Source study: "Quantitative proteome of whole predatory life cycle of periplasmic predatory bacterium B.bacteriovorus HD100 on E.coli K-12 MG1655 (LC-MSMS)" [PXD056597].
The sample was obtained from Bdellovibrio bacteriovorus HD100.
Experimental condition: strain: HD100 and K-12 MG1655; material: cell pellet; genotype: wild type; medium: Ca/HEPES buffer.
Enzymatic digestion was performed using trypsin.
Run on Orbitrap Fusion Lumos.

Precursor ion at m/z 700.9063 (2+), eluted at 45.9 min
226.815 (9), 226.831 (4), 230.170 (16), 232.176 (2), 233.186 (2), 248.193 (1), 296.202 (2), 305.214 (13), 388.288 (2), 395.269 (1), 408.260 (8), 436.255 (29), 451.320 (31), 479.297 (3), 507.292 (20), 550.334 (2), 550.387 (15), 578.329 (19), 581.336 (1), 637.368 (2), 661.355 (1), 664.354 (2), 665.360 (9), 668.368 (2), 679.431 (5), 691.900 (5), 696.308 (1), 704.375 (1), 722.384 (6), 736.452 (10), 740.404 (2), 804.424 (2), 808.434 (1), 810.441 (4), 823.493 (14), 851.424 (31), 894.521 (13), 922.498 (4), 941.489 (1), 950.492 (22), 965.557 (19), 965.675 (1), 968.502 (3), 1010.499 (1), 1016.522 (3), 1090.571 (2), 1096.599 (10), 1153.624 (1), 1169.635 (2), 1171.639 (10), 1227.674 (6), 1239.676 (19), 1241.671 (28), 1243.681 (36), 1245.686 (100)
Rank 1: (tmtpro)-SWSGEVK(tmtpro)
Confidence: 30%
Other contenders: none close
Measured neutral mass: 1399.798 Da
Peak assignments:
226.815 9 unknown
226.831 4 unknown
230.170 16 unknown
232.176 2 unknown
233.186 2 unknown
248.193 1 unknown
296.202 2 unknown
305.214 13 cleaved tag
388.288 2 unknown
395.269 1 unknown
408.260 8 unknown
436.255 29 unknown
451.320 31 y1
479.297 3 unknown
507.292 20 unknown
550.334 2 a2
550.387 15 y2
578.329 19 b2
581.336 1 unknown
637.368 2 a3
661.355 1 unknown
664.354 2 unknown
665.360 9 b3
668.368 2 unknown
679.431 5 y3
691.900 5 parent-H2O 2+
696.308 1 unknown
704.375 1 b4-H2O
722.384 6 b4
736.452 10 y4
740.404 2 unknown
804.424 2 unknown
808.434 1 unknown
810.441 4 unknown
823.493 14 y5
851.424 31 b5
894.521 13 unknown
922.498 4 a6
941.489 1 unknown
950.492 22 b6
965.557 19 unknown
965.675 1 unknown
968.502 3 unknown
1010.499 1 unknown
1016.522 3 unknown
1090.571 2 unknown
1096.599 10 unknown
1153.624 1 unknown
1169.635 2 unknown
1171.639 10 unknown
1227.674 6 unknown
1239.676 19 unknown
1241.671 28 unknown
1243.681 36 unknown
1245.686 100 unknown